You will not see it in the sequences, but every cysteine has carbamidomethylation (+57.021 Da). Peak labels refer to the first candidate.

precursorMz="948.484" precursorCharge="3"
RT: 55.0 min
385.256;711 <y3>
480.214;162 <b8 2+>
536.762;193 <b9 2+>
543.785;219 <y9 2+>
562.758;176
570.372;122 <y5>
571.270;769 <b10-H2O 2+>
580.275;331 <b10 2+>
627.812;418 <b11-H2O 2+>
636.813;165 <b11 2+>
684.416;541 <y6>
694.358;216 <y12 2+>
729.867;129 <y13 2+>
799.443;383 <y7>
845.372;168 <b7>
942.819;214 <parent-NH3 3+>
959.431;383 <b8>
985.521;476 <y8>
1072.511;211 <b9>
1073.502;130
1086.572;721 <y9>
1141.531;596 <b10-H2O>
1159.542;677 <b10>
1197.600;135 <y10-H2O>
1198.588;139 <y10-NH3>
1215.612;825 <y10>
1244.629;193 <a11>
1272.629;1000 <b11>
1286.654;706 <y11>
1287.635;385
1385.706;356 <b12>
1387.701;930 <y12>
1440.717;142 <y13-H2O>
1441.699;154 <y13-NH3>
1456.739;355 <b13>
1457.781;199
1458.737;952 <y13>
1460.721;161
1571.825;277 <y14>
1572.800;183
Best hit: IADRMEENLSLLATAETWDNGKPIR 0.99
Elemental formula: C122H199N35O41S
Calculated mass: 2842.4283 Da
Backbone bonds with an ion: 15 of 24
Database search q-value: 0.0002

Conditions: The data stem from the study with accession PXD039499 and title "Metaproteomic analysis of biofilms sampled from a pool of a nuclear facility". Sample details: organism: biofilm bacterial community (Sphingomonas, Caulobacter, Acidovorax); material: biofilm scraped from pool wall; setting: storage pool for radioactive materials in a nuclear facility. Peptides were generated by digestion with trypsin. Data were collected on Q Exactive HF.